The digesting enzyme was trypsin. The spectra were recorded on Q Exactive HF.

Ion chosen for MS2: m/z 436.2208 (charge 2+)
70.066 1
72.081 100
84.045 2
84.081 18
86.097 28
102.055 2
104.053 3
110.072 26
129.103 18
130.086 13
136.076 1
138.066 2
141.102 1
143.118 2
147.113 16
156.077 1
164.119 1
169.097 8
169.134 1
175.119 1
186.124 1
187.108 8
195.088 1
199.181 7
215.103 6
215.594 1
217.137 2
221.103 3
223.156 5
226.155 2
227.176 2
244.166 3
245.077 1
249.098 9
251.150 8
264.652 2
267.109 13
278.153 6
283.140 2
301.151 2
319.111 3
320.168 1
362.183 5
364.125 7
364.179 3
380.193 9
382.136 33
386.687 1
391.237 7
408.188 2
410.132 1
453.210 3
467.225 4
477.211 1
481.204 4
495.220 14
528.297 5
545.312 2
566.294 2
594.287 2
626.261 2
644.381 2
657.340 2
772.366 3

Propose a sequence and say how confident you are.
  VDEHLMK, secure

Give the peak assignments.
y1 +K	147.113
y2 +M	278.153
y3 +L	391.237
y4 +H	528.297
y4^2	264.652
y5 +E	657.340
y6 +D	772.366
y6^2	386.687
b2 +VD	215.103
b4 +EH	481.204
b5 +L	594.287
y1-H2O	129.103
y1-NH3	130.086
y5-H2O^2	320.168
a2	187.108
a4	453.210
a5	566.294
internal HL-CO	223.156
internal DE	245.077
internal EH-H2O	249.098
internal HL	251.150
internal EH	267.109
internal EHL-H2O	362.183
internal DEH-H2O	364.125
internal EHL	380.193
internal DEH	382.136
internal DEHL	495.220
imm. V	72.081
imm. E-H2O	84.045
imm. K-NH3	84.081
imm. L/I	86.097
imm. E	102.055
imm. M	104.053
imm. H	110.072